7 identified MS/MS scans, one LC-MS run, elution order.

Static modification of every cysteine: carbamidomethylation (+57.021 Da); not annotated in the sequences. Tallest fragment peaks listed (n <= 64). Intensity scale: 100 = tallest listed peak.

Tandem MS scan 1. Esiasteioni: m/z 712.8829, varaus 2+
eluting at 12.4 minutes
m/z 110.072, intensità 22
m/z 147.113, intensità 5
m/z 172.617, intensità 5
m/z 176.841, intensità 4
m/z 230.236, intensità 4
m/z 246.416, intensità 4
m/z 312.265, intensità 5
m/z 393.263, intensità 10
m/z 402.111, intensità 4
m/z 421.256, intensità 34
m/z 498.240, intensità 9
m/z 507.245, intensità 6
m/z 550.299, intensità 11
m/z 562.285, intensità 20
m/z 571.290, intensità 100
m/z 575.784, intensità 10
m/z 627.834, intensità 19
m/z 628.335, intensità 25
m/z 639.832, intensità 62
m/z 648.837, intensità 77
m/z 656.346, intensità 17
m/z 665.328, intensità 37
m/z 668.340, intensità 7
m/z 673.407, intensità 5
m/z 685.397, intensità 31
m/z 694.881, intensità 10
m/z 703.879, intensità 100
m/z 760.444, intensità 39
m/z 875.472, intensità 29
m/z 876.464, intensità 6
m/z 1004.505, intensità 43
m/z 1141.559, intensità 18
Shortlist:
#1 LGIHEDSQNRKK | 99%
Cleavages seen: 9 of 11 | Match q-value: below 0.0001 | Source protein: Heat shock protein HSP 90-alpha (Hsp90aa1, P07901) | Observed mass: 1423.751 Da
Fragment ions:
- immonium H, 110.072
- y1, 147.113
- a4, 393.263
- b4, 421.256
- b5, 550.299
- y9-H2O^2, 562.285
- y9^2, 571.290
- b10^2, 575.784
- y10^2, 627.834
- y10^2 13C, 628.335
- b11^2, 639.832
- y11^2, 656.346
- b6, 665.328
- y5, 673.407
- p-H2O^2, 703.879
- y6, 760.444
- y7, 875.472
- y8, 1004.505

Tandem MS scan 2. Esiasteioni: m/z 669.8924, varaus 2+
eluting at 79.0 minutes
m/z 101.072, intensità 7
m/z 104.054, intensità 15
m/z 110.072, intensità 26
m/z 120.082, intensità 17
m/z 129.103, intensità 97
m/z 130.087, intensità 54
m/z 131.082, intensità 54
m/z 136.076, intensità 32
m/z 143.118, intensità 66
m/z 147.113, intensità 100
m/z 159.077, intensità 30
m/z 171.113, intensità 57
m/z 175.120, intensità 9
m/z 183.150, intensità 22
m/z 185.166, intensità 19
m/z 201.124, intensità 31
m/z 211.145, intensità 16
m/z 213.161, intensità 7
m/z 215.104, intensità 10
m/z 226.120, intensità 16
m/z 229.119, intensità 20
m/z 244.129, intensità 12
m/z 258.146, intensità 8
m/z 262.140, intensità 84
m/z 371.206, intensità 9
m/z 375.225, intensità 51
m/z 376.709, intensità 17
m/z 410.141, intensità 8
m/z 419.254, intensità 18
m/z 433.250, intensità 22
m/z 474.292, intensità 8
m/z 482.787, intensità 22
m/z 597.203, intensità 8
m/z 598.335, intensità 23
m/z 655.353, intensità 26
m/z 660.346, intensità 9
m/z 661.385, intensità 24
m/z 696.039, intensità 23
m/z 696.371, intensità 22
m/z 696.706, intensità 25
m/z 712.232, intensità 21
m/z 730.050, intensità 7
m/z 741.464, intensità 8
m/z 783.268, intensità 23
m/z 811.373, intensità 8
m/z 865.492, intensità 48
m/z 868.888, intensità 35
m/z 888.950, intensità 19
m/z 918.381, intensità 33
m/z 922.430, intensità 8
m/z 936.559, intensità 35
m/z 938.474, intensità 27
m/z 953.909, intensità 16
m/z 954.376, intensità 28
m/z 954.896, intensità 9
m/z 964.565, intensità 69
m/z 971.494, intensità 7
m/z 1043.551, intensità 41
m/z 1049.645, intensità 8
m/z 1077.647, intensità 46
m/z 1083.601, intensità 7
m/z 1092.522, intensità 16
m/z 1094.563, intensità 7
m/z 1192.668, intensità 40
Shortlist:
#1 VRDVQGPLVLDK | 99%
Cleavages seen: 9 of 11 | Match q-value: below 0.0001 | Source protein: Complex I intermediate-associated protein 30, mitochondrial (Ndufaf1, Q9CWX2) | Observed mass: 1337.770 Da
Fragment ions:
- immonium Q, 101.072
- y1-H2O, 129.103
- y1-NH3, 130.087
- y1, 147.113
- y2-H2O, 244.129
- y2, 262.140
- b3, 371.206
- y3, 375.225
- b7^2, 376.709
- b8^2, 433.250
- y4, 474.292
- b9^2, 482.787
- b5, 598.335
- b6, 655.353
- p-NH3^2, 661.385
- y7, 741.464
- b8, 865.492
- a9, 936.559
- b9, 964.565
- a10, 1049.645
- b10, 1077.647
- y10, 1083.601
- b11, 1192.668

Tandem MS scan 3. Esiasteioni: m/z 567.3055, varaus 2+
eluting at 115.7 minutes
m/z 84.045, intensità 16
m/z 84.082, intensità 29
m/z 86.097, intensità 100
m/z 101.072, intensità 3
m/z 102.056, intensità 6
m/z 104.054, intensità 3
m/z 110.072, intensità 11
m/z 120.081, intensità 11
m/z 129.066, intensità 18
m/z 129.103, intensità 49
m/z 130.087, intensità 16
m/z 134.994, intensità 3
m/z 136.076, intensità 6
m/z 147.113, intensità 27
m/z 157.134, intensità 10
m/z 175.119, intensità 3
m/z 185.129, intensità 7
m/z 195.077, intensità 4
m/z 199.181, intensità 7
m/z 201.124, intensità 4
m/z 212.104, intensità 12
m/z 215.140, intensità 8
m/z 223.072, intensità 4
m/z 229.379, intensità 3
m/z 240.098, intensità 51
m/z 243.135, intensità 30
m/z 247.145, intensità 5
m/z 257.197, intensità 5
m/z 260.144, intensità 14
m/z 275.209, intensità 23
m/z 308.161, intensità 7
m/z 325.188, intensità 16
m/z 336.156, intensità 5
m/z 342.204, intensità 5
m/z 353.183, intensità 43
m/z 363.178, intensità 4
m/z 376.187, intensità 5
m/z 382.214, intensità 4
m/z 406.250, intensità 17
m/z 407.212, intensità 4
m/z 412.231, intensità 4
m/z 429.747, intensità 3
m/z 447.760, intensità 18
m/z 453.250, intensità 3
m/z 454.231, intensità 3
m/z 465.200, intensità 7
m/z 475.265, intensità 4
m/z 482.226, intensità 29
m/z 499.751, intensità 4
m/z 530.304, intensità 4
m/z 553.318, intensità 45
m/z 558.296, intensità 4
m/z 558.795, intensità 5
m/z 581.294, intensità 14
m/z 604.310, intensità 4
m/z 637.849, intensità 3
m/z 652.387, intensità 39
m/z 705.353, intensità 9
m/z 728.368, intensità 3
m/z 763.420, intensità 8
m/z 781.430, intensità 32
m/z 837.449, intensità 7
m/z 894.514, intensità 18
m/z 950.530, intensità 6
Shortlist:
#1 [Gln->pyro-Glu]-QQLEVFMKK | 99%
Cleavages seen: 7 of 8 | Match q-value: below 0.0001 | Observed mass: 1132.596 Da
Fragment ions:
- a1, 84.045
- immonium K-NH3, 84.082
- immonium L/I, 86.097
- immonium Q, 101.072
- immonium E, 102.056
- immonium M, 104.054
- immonium F, 120.081
- y1-H2O, 129.103
- y1-NH3, 130.087
- y1, 147.113
- a2, 212.104
- int LE-CO, 215.140
- b2-NH3, 223.072
- b2, 240.098
- int LE, 243.135
- int VF, 247.145
- y2-H2O, 257.197
- int MK, 260.144
- y2, 275.209
- a3, 325.188
- b3-NH3, 336.156
- int LEV, 342.204
- b3, 353.183
- int EVF, 376.187
- y6-H2O^2, 382.214
- y3, 406.250
- int FMK, 407.212
- y7^2, 447.760
- a4, 454.231
- b4-NH3, 465.200
- b4, 482.226
- y4, 553.318
- p-H2O^2, 558.296
- p-NH3^2, 558.795
- b5, 581.294
- y5, 652.387
- b6, 728.368
- y6-H2O, 763.420
- y6, 781.430
- y7, 894.514

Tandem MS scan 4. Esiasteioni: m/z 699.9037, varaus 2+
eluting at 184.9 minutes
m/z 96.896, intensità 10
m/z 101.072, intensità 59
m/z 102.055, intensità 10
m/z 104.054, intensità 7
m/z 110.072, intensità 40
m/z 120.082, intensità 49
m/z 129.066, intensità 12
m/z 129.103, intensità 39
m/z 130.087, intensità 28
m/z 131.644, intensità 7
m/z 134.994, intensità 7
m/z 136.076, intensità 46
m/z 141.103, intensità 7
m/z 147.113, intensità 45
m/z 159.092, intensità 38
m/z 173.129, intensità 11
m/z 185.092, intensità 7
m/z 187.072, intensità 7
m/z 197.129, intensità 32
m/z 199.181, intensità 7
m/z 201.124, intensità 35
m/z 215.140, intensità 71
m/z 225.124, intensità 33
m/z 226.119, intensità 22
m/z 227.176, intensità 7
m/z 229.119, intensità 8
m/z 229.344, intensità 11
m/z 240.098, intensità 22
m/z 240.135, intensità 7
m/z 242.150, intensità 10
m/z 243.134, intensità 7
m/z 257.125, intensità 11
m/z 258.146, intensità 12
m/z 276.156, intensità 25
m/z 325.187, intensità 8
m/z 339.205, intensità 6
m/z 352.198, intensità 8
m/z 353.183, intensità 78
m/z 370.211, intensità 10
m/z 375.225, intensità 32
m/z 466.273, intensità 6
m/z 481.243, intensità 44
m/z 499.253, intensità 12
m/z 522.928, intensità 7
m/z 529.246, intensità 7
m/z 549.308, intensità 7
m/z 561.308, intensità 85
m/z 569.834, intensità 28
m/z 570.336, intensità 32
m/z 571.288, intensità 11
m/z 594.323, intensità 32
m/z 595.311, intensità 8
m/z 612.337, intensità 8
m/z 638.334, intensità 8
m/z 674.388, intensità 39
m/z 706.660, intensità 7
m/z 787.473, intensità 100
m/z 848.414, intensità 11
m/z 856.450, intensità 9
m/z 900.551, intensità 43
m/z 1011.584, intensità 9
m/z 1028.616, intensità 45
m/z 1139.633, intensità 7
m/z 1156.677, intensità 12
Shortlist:
#1 ELQQILIWVEK | 99%
Cleavages seen: 9 of 10 | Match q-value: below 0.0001 | Source protein: Cytochrome P450 4A14 (Cyp4a14, O35728) | Observed mass: 1397.793 Da
Fragment ions:
- immonium Q, 101.072
- a1, 102.055
- y1-H2O, 129.103
- y1-NH3, 130.087
- y1, 147.113
- immonium W, 159.092
- int IL-CO, 199.181
- int VE-CO, 201.124
- a2, 215.140
- b2-H2O, 225.124
- int IL, 227.176
- int VE, 229.119
- int LQ, 242.150
- b2, 243.134
- int QQ, 257.125
- y2-H2O, 258.146
- y2, 276.156
- b3-H2O, 353.183
- int LQQ, 370.211
- y3, 375.225
- b4-H2O, 481.243
- b4, 499.253
- y4, 561.308
- y9-H2O^2, 569.834
- y9-H2O^2 13C, 570.336
- b5-H2O, 594.323
- b5-NH3, 595.311
- b5, 612.337
- y5, 674.388
- y6, 787.473
- y7, 900.551
- y8-NH3, 1011.584
- y8, 1028.616
- y9, 1156.677

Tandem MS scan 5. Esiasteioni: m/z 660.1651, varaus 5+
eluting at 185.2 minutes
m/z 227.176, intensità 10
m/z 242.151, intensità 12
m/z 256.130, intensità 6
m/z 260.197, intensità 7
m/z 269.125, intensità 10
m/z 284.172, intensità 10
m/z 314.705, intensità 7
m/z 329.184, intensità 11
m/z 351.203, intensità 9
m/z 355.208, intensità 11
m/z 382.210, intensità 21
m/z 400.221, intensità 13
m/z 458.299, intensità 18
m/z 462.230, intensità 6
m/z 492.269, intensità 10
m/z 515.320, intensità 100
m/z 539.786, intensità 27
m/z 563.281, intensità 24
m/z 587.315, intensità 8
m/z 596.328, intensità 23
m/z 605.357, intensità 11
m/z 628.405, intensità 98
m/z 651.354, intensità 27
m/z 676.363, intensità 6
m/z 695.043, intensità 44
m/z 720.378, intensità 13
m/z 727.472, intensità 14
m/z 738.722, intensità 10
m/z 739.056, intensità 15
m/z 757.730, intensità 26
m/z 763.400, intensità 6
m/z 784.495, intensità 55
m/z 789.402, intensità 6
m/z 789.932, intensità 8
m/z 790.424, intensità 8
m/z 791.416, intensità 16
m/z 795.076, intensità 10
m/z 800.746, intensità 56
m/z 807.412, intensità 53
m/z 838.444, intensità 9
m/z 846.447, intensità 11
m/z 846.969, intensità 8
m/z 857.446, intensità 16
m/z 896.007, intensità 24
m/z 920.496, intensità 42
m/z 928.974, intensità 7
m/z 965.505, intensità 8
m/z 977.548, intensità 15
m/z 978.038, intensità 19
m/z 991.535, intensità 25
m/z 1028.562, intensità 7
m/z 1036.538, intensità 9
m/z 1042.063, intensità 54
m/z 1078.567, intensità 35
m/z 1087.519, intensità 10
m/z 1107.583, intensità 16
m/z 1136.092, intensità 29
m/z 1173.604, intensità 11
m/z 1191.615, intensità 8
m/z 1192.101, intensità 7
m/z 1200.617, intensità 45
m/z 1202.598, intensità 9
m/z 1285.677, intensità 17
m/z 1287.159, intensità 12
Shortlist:
#1 ILLANRNEVFHRDIVYEMGELGVLGPTIK | 99%
Cleavages seen: 14 of 28 | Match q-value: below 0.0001 | Source protein: Glutaryl-CoA dehydrogenase, mitochondrial (Gcdh, Q60759) | Observed mass: 3295.789 Da
Fragment ions:
- b2, 227.176
- int GPT, 256.130
- y2, 260.197
- y6^2, 314.705
- y4, 458.299
- y5, 515.320
- y6, 628.405
- b17^3, 695.043
- y7, 727.472
- b18^3, 738.722
- b18^3 13C, 739.056
- b19^3, 757.730
- y8, 784.495
- b13^2, 789.932
- b20^3, 800.746
- b21^3, 838.444
- b22^3, 857.446
- b15^2, 896.007
- b16^2, 977.548
- b17^2, 1042.063
- b18^2, 1107.583
- b19^2, 1136.092
- b20-H2O^2, 1191.615
- b20-NH3^2, 1192.101
- b20^2, 1200.617
- b22^2, 1285.677

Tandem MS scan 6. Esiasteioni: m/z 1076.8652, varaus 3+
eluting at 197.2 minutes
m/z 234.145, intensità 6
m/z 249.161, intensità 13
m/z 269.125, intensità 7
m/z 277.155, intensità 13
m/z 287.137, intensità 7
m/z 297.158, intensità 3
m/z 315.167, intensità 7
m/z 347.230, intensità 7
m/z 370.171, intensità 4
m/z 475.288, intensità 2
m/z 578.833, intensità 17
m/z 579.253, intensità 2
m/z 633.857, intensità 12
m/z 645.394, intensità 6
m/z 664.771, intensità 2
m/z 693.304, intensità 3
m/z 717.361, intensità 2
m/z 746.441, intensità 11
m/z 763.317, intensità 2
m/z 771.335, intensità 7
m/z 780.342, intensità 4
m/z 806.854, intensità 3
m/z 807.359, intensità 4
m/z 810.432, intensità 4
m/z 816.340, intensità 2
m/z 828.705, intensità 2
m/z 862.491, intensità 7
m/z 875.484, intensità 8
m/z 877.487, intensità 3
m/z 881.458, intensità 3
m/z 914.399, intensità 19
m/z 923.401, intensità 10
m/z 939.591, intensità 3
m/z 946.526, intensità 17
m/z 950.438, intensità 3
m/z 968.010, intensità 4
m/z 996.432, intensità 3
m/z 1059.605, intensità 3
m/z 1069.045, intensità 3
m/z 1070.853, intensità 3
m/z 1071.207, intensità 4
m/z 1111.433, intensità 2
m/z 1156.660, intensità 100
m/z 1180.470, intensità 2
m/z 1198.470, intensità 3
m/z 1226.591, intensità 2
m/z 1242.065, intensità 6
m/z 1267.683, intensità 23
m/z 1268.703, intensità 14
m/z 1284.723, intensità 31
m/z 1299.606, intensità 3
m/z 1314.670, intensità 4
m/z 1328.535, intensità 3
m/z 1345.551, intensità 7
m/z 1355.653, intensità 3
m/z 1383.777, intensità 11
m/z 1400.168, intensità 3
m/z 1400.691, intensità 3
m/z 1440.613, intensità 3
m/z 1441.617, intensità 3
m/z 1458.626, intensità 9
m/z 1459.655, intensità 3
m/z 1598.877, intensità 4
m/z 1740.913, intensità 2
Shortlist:
#1 YLMGNNSSEDSFLTANTVQPLAETGLQLSK | 99%
Cleavages seen: 19 of 29 | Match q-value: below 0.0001 | Source protein: Acyl-CoA dehydrogenase family member 11 (Acad11, Q80XL6) | Observed mass: 3227.574 Da
Fragment ions:
- y2, 234.145
- a2, 249.161
- int TAN-H2O, 269.125
- b2, 277.155
- int TAN, 287.137
- int NTV-H2O, 297.158
- int NTV, 315.167
- y3, 347.230
- y4, 475.288
- y11^2, 578.833
- y12-H2O^2, 633.857
- y6, 645.394
- b6, 693.304
- y7, 746.441
- b7, 780.342
- y8, 875.484
- y9, 946.526
- y10, 1059.605
- p-H2O^3, 1070.853
- b10, 1111.433
- y11, 1156.660
- b11-H2O, 1180.470
- b11, 1198.470
- y12-NH3, 1267.683
- y12, 1284.723
- b12, 1345.551
- y13, 1383.777
- b13-H2O, 1440.613
- b13-H2O 13C, 1441.617
- b13, 1458.626
- y15, 1598.877

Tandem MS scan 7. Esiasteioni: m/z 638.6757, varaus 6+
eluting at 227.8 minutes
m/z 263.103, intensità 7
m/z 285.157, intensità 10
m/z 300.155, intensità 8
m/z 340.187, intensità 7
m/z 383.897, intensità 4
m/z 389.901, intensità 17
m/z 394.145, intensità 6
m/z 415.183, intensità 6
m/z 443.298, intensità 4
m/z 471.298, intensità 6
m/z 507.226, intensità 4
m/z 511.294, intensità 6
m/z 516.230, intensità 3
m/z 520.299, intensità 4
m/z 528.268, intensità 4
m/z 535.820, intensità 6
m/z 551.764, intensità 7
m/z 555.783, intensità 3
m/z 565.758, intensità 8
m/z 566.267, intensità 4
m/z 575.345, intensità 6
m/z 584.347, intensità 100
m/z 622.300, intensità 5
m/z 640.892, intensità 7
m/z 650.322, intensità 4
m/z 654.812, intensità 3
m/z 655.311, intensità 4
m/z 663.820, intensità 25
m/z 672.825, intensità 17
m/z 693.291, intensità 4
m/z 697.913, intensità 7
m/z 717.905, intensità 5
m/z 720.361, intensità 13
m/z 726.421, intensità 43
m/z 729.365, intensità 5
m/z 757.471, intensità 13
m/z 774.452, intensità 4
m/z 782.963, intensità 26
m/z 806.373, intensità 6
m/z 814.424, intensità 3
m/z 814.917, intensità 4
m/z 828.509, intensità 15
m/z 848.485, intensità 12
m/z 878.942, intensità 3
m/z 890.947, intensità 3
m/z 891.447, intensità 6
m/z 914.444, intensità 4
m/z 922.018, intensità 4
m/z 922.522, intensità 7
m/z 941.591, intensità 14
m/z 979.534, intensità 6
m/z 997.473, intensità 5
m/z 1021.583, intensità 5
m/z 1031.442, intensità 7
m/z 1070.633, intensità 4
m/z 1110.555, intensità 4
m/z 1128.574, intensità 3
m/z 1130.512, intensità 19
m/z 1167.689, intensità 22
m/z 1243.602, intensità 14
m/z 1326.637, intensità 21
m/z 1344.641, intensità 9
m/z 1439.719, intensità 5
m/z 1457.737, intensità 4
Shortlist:
#1 SELNAYSHEVITILGEIDFMLGNLPELASARPAKK | 99%
Cleavages seen: 20 of 34 | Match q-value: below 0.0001 | Observed mass: 3826.011 Da
Fragment ions:
- int DF, 263.103
- int LGN, 285.157
- int LGE, 300.155
- int LPE, 340.187
- y11^3, 389.901
- int DFM, 394.145
- int GEID, 415.183
- y4, 443.298
- y9^2, 471.298
- b9-H2O^2, 507.226
- b9^2, 516.230
- y10^2, 535.820
- b10^2, 565.758
- y11-H2O^2, 575.345
- y11^2, 584.347
- b11^2, 622.300
- y12^2, 640.892
- b12-H2O^2, 663.820
- b12^2, 672.825
- y13^2, 697.913
- y14-NH3^2, 717.905
- b13-H2O^2, 720.361
- y14^2, 726.421
- b13^2, 729.365
- y7, 757.471
- y15-NH3^2, 774.452
- y15^2, 782.963
- b15^2, 814.424
- y8, 828.509
- y16^2, 848.485
- b16^2, 878.942
- y17^2, 922.018
- y17^2 13C, 922.522
- y9, 941.591
- y18^2, 979.534
- b9, 1031.442
- y10, 1070.633
- b10, 1130.512
- y11, 1167.689
- b11, 1243.602
- b12-H2O, 1326.637
- b12, 1344.641
- b13-H2O, 1439.719
- b13, 1457.737

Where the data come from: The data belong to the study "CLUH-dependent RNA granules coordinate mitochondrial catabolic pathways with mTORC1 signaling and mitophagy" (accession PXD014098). Sample: Mus musculus. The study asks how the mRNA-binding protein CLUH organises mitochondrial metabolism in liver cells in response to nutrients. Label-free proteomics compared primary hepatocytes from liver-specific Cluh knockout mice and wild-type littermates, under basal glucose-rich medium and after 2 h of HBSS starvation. Proteins extracted in 4% SDS, acetone precipitated, reduced/alkylated, LysC/trypsin digested, SDB-RPS StageTip desalted; Easy nLC 1000 with 50 cm C18 column, 240 min gradient, Q Exactive Plus DDA top10 HCD; MaxQuant LFQ. The peptides result from digestion with trypsin. Peptides were fragmented with HCD.